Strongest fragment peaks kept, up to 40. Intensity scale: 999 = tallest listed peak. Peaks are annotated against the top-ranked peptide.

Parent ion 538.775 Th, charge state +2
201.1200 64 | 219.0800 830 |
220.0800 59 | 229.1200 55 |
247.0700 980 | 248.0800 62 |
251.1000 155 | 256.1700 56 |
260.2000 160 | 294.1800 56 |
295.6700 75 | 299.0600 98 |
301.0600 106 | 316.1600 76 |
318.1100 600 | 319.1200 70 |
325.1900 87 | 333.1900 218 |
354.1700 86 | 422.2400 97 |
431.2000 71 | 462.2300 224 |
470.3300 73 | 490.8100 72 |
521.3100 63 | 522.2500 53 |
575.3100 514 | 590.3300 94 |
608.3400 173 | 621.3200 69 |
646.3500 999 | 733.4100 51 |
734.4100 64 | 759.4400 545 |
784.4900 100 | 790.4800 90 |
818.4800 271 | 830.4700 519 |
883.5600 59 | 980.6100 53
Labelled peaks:
y(3)	333.1900
y(4)	462.2300
y(5)	575.3100
y(6)	646.3500
y(7)	759.4400
y(8)	830.4700
b(2)	247.0700
b(3)	318.1100
b(4)	431.2000
y(3)-NH3	316.1600
a(2)	219.0800
Suggested sequence: DMALALESAR
How sure: almost certain
Molecular formula: C44H77N13O16S
Calculated monoisotopic mass: 1075.5332 Da
Bonds covered: 6 of 9
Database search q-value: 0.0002
Protein: Short-chain specific acyl-CoA dehydrogenase, mitochondrial (Acads, P15651)
Termini: one end was not made by the enzyme

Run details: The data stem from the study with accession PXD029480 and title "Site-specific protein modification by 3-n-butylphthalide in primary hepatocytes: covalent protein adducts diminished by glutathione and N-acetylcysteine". Sample species: Rattus norvegicus. The sample was digested using trypsin. Instrument of acquisition: Q Exactive HF-X.